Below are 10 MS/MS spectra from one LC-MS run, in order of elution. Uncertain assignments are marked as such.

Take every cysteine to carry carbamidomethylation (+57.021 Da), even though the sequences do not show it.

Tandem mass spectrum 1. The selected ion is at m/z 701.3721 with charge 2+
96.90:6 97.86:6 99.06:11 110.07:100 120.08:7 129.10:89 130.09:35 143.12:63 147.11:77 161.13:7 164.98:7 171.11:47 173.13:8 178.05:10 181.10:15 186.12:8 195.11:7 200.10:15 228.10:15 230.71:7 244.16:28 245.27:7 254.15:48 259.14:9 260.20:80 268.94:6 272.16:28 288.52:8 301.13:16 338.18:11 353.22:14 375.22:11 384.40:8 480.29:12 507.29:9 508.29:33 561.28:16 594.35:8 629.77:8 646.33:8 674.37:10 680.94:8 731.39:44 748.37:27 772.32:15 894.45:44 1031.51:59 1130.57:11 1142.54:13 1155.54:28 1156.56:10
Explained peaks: 147.11 is y1 +K, 260.20 is y2 +L, 375.22 is y3 +D, 561.28 is y5 +GE, 674.37 is y6 +L, 731.39 is y7 +G, 894.45 is y8 +Y, 1031.51 is y9 +H, 1130.57 is y10 +V, 171.11 is b2 +AV, 272.16 is b3 +T, 508.29 is b5 +VH, 1142.54 is b11, 129.10 is y1-18, 130.09 is y1-17, 254.15 is b3-18, 353.22 is b4-18, 143.12 is a2, 244.16 is a3, 480.29 is a5, 301.13 is int(HY), 338.18 is int(TVH), 110.07 is imm H
Plausible peptides: {"AVTVHYGLGEDLK": "almost certain"}
Precursor mass error: -0.2 ppm; Explained intensity: 75%; Bonds covered: 10 of 12

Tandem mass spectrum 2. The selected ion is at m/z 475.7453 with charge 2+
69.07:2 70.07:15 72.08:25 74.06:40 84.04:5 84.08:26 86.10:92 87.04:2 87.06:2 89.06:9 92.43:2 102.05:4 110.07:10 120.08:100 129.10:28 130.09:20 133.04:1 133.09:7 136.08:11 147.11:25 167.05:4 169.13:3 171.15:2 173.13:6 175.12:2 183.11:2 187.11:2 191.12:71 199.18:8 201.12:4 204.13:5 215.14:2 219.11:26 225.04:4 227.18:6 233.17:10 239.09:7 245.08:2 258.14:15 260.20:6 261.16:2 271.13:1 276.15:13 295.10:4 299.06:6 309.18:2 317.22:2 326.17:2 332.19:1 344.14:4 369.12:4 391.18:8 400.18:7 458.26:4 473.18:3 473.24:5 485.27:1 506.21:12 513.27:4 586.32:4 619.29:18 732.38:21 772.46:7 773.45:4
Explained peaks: 147.11 is y1 +K, 276.15 is y2 +E, 391.18 is y3 +D, 506.21 is y4 +D, 619.29 is y5 +L, 732.38 is y6 +L, 219.11 is b2 +AF, 332.19 is b3 +L, 129.10 is y1-18, 130.09 is y1-17, 258.14 is y2-18, 191.12 is a2, 199.18 is int(LL-28), 227.18 is int(LL), 233.17 is int(FL-28), 245.08 is int(DE), 261.16 is int(FL), 344.14 is int(LDD), 473.18 is int(LDDE), 84.04 is imm E-18, 84.08 is imm K-17, 86.10 is imm L/I, 102.05 is imm E, 120.08 is imm F
Plausible peptides: {"AFLLDDEK": "almost certain"}
Precursor mass error: +0.4 ppm; Explained intensity: 69%; Bonds covered: 6 of 7

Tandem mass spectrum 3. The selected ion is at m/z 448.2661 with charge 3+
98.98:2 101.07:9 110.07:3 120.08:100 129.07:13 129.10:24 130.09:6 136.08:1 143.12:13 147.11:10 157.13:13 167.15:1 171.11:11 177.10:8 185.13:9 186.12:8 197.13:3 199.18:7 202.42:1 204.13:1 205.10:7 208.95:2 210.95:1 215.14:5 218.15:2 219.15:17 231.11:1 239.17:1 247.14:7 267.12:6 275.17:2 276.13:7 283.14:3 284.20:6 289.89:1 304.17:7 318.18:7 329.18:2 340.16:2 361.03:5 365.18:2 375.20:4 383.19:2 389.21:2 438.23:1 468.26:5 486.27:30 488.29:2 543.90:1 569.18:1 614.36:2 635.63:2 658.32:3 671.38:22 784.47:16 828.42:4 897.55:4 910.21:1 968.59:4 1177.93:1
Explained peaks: 147.11 is y1 +K, 204.13 is y2 +G, 275.17 is y3 +A, 389.21 is y4 +N, 486.27 is y5 +P, 614.36 is y6 +K, 671.38 is y7 +G, 784.47 is y8 +I, 897.55 is y9 +L, 968.59 is y10 +A, 129.07 is b2 +AG, 276.13 is b3 +F, 375.20 is b4 +V, 129.10 is y1-18, 130.09 is y1-17, 186.12 is y2-18, 101.07 is a2, 143.12 is int(VA-28), 157.13 is int(AL-28), 171.11 is int(VA), 177.10 is int(GF-28), 185.13 is int(AL), 205.10 is int(GF), 219.15 is int(FV-28), 247.14 is int(FV), 283.14 is int(PNA), 284.20 is int(VAL), 304.17 is int(GFV), 318.18 is int(FVA), 340.16 is int(PNAG), 120.08 is imm F
Plausible peptides: {"AGFVALIGKPNAGK": "almost certain"}
Precursor mass error: -0.3 ppm; Explained intensity: 84%; Bonds covered: 12 of 13; Protein: GTPase Era (era, P56059)

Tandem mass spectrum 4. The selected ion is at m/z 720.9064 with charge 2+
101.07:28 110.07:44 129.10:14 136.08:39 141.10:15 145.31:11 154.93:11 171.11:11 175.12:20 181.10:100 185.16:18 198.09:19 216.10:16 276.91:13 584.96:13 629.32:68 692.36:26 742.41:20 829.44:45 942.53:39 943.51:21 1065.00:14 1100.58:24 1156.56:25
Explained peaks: 175.12 is y1 +R, 629.32 is y5, 742.41 is y6 +I, 829.44 is y7 +S, 942.53 is y8 +I, 1100.58 is y10 +SA, 185.16 is a2, 101.07 is imm Q
Plausible peptides: {"VIQSAISIPEEVR": "almost certain"}
Precursor mass error: -0.1 ppm; Explained intensity: 40%; Bonds covered: 6 of 12; Protein: Translation initiation factor IF-2 (infB, A0AAE7P8D2)

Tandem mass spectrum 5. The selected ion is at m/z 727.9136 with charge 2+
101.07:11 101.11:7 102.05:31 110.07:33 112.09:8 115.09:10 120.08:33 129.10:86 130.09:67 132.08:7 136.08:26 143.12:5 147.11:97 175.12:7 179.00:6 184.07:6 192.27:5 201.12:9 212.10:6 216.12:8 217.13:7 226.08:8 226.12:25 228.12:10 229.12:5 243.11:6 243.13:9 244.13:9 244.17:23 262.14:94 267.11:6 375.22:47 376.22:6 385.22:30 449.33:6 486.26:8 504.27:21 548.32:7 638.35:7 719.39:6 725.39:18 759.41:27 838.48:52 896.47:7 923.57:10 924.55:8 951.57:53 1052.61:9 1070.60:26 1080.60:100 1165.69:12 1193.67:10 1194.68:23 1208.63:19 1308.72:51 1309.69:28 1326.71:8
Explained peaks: 147.11 is y1 +K, 262.14 is y2 +D, 375.22 is y3 +L, 504.27 is y4 +E, 1070.60 is y10, 229.12 is b2 +EV, 385.22 is b3 +R, 638.35 is b6 +PGV, 725.39 is b7 +S, 838.48 is b8 +L, 951.57 is b9 +L, 1080.60 is b10 +E, 1193.67 is b11 +L, 1308.72 is b12 +D, 129.10 is y1-18, 130.09 is y1-17, 244.13 is y2-18, 486.26 is y4-18, 1052.61 is y10-18, 102.05 is a1, 201.12 is a2, 923.57 is a9, 1165.69 is a11, 719.39 is precursor-17^2, 243.13 is int(LE), 101.11 is imm K, 112.09 is imm R-17
Plausible peptides: {"EVRPGVSLLELDK": "almost certain"}
Precursor mass error: -1.0 ppm; Explained intensity: 70%; Bonds covered: 9 of 12; Protein: Methionine aminopeptidase (map, P56102)

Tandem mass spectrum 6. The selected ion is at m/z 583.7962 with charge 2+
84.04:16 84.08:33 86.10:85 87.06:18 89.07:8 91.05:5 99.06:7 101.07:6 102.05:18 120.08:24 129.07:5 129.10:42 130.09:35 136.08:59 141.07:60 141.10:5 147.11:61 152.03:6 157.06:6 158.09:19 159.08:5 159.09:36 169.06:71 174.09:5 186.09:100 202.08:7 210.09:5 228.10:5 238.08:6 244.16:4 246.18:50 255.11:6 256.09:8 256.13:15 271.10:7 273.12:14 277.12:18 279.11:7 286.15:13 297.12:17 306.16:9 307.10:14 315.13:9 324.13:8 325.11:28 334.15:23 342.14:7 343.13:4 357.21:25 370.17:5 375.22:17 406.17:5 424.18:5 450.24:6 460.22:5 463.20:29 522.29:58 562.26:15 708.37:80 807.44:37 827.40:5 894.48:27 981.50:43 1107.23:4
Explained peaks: 147.11 is y1 +K, 246.18 is y2 +V, 375.22 is y3 +E, 522.29 is y4 +F, 708.37 is y5 +W, 807.44 is y6 +V, 894.48 is y7 +S, 981.50 is y8 +S, 186.09 is b2 +AN, 273.12 is b3 +S, 129.10 is y1-18, 130.09 is y1-17, 357.21 is y3-18, 169.06 is b2-17, 255.11 is b3-18, 256.09 is b3-17, 342.14 is b4-18, 343.13 is b4-17, 158.09 is a2, 174.09 is int(NS-28), 202.08 is int(NS), 277.12 is int(FE), 286.15 is int(VW), 306.16 is int(WF-28), 334.15 is int(WF), 460.22 is int(SSVW), 463.20 is int(WFE), 562.26 is int(VWFE), 84.04 is imm E-18, 84.08 is imm K-17, 87.06 is imm N, 102.05 is imm E, 120.08 is imm F, 159.09 is imm W
Plausible peptides: {"ANSSVWFEVK": "almost certain"}
Precursor mass error: +0.9 ppm; Explained intensity: 70%; Bonds covered: 8 of 9

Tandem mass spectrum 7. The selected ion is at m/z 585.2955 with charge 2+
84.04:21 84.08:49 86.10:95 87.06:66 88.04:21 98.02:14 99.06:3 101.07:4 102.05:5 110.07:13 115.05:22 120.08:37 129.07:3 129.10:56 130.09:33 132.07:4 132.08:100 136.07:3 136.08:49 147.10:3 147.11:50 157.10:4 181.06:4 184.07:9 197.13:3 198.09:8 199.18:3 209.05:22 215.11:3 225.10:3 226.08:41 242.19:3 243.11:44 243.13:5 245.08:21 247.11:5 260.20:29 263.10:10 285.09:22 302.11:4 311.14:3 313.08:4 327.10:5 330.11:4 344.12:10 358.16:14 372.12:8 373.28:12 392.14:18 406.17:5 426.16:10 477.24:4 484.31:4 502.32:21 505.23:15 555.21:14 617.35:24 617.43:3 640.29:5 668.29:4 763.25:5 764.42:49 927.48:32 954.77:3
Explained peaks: 147.11 is y1 +K, 260.20 is y2 +I, 373.28 is y3 +I, 502.32 is y4 +E, 617.35 is y5 +D, 764.42 is y6 +F, 927.48 is y7 +Y, 243.11 is b2 +NQ, 406.17 is b3 +Y, 129.10 is y1-18, 130.09 is y1-17, 242.19 is y2-18, 484.31 is y4-18, 225.10 is b2-18, 226.08 is b2-17, 87.06 is a1, 215.11 is a2, 243.13 is int(EI), 245.08 is int(DE), 263.10 is int(FD), 311.14 is int(YF), 358.16 is int(DEI), 392.14 is int(FDE), 426.16 is int(YFD), 505.23 is int(FDEI), 555.21 is int(YFDE), 84.04 is imm E-18, 84.08 is imm K-17, 86.10 is imm L/I, 88.04 is imm D, 101.07 is imm Q, 102.05 is imm E, 120.08 is imm F, 136.08 is imm Y
Plausible peptides: {"NQYFDEIIK": "almost certain"}
Precursor mass error: +0.0 ppm; Explained intensity: 74%; Bonds covered: 7 of 8; Protein: Polyribonucleotide nucleotidyltransferase (pnp, O25812)

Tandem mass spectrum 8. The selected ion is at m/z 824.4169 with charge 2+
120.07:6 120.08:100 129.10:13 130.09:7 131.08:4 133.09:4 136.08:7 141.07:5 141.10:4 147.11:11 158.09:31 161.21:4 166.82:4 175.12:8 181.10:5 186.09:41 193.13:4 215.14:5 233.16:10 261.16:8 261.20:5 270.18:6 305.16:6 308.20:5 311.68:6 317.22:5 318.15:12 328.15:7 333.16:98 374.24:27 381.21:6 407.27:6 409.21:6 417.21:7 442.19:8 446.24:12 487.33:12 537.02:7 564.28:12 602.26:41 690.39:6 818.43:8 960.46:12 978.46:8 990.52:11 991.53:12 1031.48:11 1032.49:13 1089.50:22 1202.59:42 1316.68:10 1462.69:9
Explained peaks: 147.11 is y1 +K, 374.24 is y3 +NL, 487.33 is y4 +I, 960.46 is y8, 1089.50 is y9 +E, 1202.59 is y10 +L, 186.09 is b2 +NA, 333.16 is b3 +F, 446.24 is b4 +I, 129.10 is y1-18, 130.09 is y1-17, 158.09 is a2, 305.16 is a3, 233.16 is int(FI-28), 261.16 is int(FI), 120.08 is imm F
Plausible peptides: {"NAFILENDDEINLK": "almost certain"}
Precursor mass error: +2.5 ppm; Explained intensity: 61%; Bonds covered: 8 of 13

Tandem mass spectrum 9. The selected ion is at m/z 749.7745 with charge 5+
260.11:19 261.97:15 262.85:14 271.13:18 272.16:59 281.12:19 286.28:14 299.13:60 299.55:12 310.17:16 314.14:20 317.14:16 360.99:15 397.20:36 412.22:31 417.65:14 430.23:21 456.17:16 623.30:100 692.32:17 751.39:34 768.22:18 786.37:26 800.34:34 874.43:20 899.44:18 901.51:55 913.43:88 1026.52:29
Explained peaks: 310.17 is y2 +YK, 397.20 is y3 +S, 623.30 is y5 +PE, 786.37 is y6 +Y, 899.44 is y7 +L, 317.14 is b4, 430.23 is b5 +L, 299.13 is b4-18, 412.22 is b5-18, 272.16 is int(SAL)
Plausible peptides: {"SASALMVVCPLRPSELLPHNHYMQNLYPESYK": "about even"}

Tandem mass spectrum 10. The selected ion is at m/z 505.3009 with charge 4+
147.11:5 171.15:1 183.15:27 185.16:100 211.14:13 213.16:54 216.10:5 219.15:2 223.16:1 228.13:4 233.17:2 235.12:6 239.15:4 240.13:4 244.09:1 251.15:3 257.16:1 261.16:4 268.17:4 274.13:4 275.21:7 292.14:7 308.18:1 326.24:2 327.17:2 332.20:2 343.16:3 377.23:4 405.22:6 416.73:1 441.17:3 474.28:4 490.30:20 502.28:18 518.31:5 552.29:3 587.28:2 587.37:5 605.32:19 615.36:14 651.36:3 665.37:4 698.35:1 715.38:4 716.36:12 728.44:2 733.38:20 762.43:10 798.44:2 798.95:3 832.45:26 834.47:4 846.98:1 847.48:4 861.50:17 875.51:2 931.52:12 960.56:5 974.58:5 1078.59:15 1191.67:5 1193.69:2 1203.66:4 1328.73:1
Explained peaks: 147.11 is y1 +K, 275.21 is y2 +K, 490.30 is y4 +SQ, 605.32 is y5 +D, 733.38 is y6 +Q, 832.45 is y7 +V, 416.73 is y7^2, 931.52 is y8 +V, 1078.59 is y9 +F, 1191.67 is y10 +L, 1328.73 is y11 +H, 846.98 is y15^2, 213.16 is b2 +IV, 326.24 is b3 +L, 715.38 is y6-18, 716.36 is y6-17, 185.16 is a2, 183.15 is int(LP-28), 211.14 is int(LP), 216.10 is int(SQ), 223.16 is int(HL-28), 228.13 is int(VQ), 233.17 is int(LF-28), 235.12 is int(PH), 244.09 is int(QD), 251.15 is int(HL), 257.16 is int(QK), 261.16 is int(LF), 268.17 is int(PLG), 292.14 is int(GPH), 343.16 is int(VQD), 405.22 is int(LGPH), 502.28 is int(PLGPH), 615.36 is int(PLGPHL)
Plausible peptides: {"IVLPLGPHLFVVQDSQKK": "almost certain"}
Precursor mass error: +1.0 ppm; Explained intensity: 79%; Bonds covered: 12 of 17

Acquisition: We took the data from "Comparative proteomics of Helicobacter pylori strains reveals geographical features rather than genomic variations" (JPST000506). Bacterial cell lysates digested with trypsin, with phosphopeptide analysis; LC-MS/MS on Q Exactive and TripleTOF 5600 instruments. Enzyme used for proteolysis: trypsin.